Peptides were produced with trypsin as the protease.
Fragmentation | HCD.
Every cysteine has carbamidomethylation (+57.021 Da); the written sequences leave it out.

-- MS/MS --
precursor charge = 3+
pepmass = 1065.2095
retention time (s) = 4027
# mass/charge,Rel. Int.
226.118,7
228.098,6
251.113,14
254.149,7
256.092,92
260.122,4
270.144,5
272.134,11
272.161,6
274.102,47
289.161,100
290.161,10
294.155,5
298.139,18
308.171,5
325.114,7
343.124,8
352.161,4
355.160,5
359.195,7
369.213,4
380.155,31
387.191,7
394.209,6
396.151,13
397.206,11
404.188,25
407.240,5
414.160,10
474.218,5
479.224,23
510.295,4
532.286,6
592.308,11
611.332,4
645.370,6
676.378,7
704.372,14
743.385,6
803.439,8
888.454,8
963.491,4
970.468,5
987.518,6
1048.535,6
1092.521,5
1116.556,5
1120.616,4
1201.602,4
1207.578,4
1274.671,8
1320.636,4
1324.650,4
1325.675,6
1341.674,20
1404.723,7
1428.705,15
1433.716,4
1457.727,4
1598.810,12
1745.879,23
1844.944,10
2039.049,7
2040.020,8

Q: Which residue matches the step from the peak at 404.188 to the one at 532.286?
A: A gap of 128.098 fits lysine (K), residue mass 128.095.

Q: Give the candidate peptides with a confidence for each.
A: DSAISATPAEVLGHVFGLSPQEVNELKN[Deamidated]NR (confident)

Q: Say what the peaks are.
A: [(289.161, "y2 +NR"), (404.188, "y3 +N[Deamidated]"), (532.286, "y4 +K"), (645.370, "y5 +L"), (888.454, "y7 +NE"), (987.518, "y8 +V"), (1116.556, "y9 +E"), (1341.674, "y11 +PQ"), (1428.705, "y12 +S"), (1598.810, "y14 +GL"), (1745.879, "y15 +F"), (1844.944, "y16 +V"), (2039.049, "y18 +GH"), (1274.671, "y23++"), (274.102, "b3 +DSA"), (387.191, "b4 +I"), (474.218, "b5 +S"), (272.134, "y2-NH3"), (1324.650, "y11-NH3"), (256.092, "b3-H2O"), (1201.602, "b24-H2O++"), (359.195, "a4"), (226.118, "int PQ"), (254.149, "int SAI-H2O"), (260.122, "int SAT"), (270.144, "int ATP"), (272.161, "int SAI"), (294.155, "int GHV"), (298.139, "int PAE"), (308.171, "int LGH"), (355.160, "int PQE"), (397.206, "int PAEV"), (407.240, "int VLGH"), (510.295, "int PAEVL")]